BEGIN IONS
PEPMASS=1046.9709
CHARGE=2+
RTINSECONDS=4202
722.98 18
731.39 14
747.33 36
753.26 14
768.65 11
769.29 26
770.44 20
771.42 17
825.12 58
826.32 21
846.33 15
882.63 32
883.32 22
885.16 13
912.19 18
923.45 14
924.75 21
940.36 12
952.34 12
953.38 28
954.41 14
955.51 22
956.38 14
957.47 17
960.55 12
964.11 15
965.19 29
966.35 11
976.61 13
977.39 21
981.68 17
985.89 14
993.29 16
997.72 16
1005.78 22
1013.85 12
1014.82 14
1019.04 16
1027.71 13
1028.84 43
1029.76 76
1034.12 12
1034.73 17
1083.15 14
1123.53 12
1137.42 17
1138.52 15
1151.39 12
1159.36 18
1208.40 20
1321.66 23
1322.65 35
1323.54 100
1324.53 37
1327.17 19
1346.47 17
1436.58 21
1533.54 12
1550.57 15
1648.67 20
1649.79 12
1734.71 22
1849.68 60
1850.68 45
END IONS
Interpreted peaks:
- 1323.54: y12
- 1849.68: b17
- 1850.68: b17 iso1
- 1324.53: y12 iso1
- 747.33: y7
- 1734.71: b16
- 1436.58: y13
- 977.39: y9
- 1208.40: y11
- 1137.42: y10
- 1346.47: b12
- 1550.57: b14
- 1138.52: y10 iso1
- 846.33: y8
- 753.26: b7-NH3
- 1533.54: b14-NH3
Call: VENQDAIDAC[Carbamidomethyl]MVGM[Oxidation]LADPK
Posterior probability: 98%
Modifications: carbamidomethylation on C10 and oxidation on M14
Calculated mass: 2091.9275 Da
Precursor mass error: -0.1 ppm
Measured neutral mass: 2091.927 Da
Residues whose order the peaks leave open: V1-A6, G13-M14, L15-A16, P18-K19

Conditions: Enzyme used for proteolysis: trypsin. Which fragmentation method? CID. MS2 resolution: low (0.5 m/z tolerance).